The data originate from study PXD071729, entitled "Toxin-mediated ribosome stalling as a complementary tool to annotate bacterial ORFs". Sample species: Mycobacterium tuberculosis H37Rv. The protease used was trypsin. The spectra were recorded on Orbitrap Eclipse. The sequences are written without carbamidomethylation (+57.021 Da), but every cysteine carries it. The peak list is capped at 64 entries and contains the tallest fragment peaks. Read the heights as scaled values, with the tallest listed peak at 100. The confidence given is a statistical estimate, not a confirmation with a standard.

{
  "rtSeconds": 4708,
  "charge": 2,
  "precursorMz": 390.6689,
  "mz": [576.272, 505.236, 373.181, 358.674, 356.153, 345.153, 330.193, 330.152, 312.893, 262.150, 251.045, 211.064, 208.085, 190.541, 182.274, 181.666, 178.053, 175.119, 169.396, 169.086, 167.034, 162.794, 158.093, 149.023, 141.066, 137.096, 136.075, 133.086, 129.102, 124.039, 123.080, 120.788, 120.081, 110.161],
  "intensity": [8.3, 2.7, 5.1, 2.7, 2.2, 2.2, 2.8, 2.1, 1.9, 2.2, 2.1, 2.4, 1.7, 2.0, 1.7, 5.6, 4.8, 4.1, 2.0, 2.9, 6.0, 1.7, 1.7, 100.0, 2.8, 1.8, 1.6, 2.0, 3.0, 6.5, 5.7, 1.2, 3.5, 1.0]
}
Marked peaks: 175.12 [y1], 262.15 [y2], 505.24 [y4], 576.27 [y5], 158.09 [y1-NH3], 373.18 [y3-NH3], 141.07 [b2-CH4SO]
Best candidate: GM[Oxidation]ADQSR 0.90
Molecular formula: C28H49N11O13S
Mass error: +0.1 ppm
Matched intensity: 13%
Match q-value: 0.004
Observed mass: 779.323 Da
Order not shown by the fragments: G1-M2, D4-Q5